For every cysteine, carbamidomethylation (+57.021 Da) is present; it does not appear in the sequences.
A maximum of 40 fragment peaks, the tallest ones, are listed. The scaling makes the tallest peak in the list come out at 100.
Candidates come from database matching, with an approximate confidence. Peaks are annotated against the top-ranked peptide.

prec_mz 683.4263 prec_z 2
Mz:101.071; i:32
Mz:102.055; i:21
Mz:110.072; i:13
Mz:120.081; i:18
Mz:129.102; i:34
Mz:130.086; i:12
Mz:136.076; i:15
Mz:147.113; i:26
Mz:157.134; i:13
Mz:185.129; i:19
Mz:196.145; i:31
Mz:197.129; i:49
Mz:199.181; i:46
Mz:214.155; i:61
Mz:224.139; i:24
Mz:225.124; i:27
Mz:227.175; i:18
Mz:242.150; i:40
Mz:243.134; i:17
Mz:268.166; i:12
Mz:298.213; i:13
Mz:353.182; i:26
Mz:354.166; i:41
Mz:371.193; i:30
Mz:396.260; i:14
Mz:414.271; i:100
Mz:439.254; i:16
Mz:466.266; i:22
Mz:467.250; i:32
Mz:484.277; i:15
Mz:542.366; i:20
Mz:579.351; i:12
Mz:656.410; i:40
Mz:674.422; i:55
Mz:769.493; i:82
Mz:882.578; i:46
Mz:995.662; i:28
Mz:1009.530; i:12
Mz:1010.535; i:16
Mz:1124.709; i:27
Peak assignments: 147.11 = y1+ | 414.27 = y4+ | 542.37 = y5+ | 656.41 = y6+ | 769.49 = y7+ | 882.58 = y8+ | 995.66 = y9+ | 1124.71 = y10+ | 242.15 = b2+ | 371.19 = b3+ | 484.28 = b4+ | 129.10 = y1-H2O+ | 130.09 = y1-NH3+ | 396.26 = y4-H2O+ | 224.14 = b2-H2O+ | 225.12 = b2-NH3+ | 353.18 = b3-H2O+ | 354.17 = b3-NH3+ | 466.27 = b4-H2O+ | 467.25 = b4-NH3+ | 579.35 = b5-H2O+ | 101.07 = a1+ | 214.16 = a2+ | 674.42 = precursor-H2O++ | 199.18 = int(LL-CO) | 227.18 = int(LL) | 243.13 = int(LE) | 268.17 = int(PGL) | 102.06 = imm(E)
ID: QLELLLNKPGLK
Est. probability: 50%
Alternatives: QLELILNKPGLK [50%]
Leucine and isoleucine cannot be told apart here.

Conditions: This one is from Dicentrarchus labrax. Sample conditions: material: liver; time: 85 days of feeding. Proteins were proteolysed with trypsin. Instrument for these spectra: Q Exactive.